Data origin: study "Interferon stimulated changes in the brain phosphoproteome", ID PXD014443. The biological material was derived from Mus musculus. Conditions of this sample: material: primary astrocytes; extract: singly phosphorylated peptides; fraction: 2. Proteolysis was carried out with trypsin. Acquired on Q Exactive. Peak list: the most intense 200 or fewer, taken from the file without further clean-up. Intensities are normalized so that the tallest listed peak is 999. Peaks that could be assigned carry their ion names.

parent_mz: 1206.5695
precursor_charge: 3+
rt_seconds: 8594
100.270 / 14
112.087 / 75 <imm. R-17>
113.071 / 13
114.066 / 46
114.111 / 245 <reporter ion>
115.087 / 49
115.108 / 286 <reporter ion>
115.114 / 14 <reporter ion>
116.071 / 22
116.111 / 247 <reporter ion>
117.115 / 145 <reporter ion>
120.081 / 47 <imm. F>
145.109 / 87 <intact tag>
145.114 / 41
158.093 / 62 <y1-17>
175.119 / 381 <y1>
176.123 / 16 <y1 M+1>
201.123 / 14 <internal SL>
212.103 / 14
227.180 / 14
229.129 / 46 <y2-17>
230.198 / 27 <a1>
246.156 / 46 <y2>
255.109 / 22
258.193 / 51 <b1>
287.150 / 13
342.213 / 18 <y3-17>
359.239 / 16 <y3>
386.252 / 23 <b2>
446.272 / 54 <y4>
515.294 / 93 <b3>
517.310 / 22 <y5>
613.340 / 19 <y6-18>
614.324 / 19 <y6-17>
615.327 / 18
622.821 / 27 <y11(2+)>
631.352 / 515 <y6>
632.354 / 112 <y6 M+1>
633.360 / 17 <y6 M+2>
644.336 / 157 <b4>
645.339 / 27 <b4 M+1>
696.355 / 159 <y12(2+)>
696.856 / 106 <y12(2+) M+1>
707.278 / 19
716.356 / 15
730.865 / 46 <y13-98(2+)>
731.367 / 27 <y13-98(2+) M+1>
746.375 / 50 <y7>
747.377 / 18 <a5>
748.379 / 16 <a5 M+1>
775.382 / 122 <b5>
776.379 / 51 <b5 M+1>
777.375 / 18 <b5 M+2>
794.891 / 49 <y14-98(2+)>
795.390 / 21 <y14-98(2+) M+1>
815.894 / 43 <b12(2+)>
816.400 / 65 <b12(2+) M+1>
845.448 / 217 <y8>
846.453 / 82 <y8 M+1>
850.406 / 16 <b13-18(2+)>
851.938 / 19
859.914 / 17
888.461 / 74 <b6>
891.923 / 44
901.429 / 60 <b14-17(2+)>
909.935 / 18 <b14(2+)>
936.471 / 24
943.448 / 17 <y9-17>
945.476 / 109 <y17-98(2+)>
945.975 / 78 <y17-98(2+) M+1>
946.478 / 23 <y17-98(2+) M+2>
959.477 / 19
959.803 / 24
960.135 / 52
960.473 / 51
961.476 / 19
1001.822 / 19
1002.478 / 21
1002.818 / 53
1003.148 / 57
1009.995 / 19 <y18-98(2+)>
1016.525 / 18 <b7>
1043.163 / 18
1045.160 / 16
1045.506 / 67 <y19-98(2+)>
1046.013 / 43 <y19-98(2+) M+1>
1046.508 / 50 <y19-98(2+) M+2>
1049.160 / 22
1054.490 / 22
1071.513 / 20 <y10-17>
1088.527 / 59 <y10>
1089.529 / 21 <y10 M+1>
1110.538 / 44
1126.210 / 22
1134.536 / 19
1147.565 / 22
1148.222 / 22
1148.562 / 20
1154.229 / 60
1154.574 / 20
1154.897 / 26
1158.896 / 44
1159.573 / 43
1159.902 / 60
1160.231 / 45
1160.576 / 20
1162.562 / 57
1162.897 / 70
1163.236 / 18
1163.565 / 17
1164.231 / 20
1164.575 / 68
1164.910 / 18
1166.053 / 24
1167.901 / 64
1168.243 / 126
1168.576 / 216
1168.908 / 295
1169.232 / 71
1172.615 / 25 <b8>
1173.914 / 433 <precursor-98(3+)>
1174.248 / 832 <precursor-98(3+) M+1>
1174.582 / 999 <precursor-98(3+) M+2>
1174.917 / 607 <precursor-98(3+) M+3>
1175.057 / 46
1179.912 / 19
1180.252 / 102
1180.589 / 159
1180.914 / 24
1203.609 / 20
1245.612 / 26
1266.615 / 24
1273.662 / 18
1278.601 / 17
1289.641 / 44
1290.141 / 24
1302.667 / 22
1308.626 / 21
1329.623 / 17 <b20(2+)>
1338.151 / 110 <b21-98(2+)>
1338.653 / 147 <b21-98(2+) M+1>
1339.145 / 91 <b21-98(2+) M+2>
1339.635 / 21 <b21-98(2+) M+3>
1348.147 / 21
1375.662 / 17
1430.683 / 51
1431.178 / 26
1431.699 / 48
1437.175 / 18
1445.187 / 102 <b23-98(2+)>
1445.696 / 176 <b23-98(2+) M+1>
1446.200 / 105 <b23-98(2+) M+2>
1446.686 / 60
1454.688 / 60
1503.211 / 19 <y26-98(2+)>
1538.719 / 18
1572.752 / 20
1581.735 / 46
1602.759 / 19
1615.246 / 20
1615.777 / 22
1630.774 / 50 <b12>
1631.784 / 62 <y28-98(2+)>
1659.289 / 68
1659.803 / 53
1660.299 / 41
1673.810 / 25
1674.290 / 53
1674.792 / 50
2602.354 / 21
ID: (+144.10)-LQEEMLQREEAESTLQS(+79.97)FRQDVDNASLAR [99%]
Modifications: an iTRAQ 4-plex tag on the N-terminus and phosphorylation on S17; Calculated mass: 3616.6951 Da; Mass error: -2.3 ppm; Intensity explained: 70%; Backbone bonds with an ion: 22 of 28; Protein match: Vimentin (Vim, P20152); Position in protein: 189-217; Neutral mass: 3616.687 Da